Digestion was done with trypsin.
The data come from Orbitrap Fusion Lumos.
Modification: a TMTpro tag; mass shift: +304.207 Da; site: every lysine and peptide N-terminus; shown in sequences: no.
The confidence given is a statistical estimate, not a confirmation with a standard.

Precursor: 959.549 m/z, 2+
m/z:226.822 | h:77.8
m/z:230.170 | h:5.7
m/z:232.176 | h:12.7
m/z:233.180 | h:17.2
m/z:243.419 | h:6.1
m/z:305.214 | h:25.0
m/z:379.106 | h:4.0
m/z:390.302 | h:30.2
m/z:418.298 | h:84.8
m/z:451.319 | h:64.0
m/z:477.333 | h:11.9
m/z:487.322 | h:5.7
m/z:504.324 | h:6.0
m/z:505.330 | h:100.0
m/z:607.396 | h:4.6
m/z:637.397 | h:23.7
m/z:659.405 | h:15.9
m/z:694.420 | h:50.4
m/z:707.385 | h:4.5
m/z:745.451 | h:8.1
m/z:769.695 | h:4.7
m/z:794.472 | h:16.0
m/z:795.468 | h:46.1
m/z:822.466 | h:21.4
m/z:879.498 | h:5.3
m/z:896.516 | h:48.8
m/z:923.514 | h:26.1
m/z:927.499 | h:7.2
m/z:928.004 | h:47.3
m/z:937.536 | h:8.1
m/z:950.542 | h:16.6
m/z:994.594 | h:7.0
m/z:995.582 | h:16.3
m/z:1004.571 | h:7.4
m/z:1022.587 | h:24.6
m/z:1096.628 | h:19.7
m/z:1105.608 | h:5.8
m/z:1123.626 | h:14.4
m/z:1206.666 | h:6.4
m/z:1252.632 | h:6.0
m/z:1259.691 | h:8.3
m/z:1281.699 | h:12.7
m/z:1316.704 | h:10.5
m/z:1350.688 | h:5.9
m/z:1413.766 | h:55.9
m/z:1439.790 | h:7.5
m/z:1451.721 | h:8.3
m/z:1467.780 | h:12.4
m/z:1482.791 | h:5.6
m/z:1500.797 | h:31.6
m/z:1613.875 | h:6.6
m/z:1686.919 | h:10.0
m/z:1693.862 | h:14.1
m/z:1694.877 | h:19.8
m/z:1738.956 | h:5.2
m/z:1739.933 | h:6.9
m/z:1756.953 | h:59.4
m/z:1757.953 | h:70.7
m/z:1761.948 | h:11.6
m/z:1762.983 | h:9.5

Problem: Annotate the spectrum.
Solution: 451.319 = y1; 637.397 = y2; 694.420 = y3; 795.468 = y4; 896.516 = y5; 995.582 = y6; 1096.628 = y7; 1259.691 = y8; 1316.704 = y9; 1413.766 = y10; 707.385 = y10++; 1500.797 = y11; 418.298 = b1; 505.330 = b2; 659.405 = b4; 822.466 = b5; 923.514 = b6; 1022.587 = b7; 1123.626 = b8; 1281.699 = b10; 1467.780 = b11; 1482.791 = y11-H2O; 487.322 = b2-H2O; 1004.571 = b7-H2O; 1206.666 = b9-H2O; 390.302 = a1; 477.333 = a2; 794.472 = a5; 994.594 = a7; 1439.790 = a11; 950.542 = prec-H2O++; 305.214 = tag ion

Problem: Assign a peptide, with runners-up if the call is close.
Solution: LSPGYTVTTGWK
Confidence: 0.99

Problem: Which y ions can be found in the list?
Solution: y1, y2, y3, y4, y5, y6, y7, y8, y9, y10 and y11.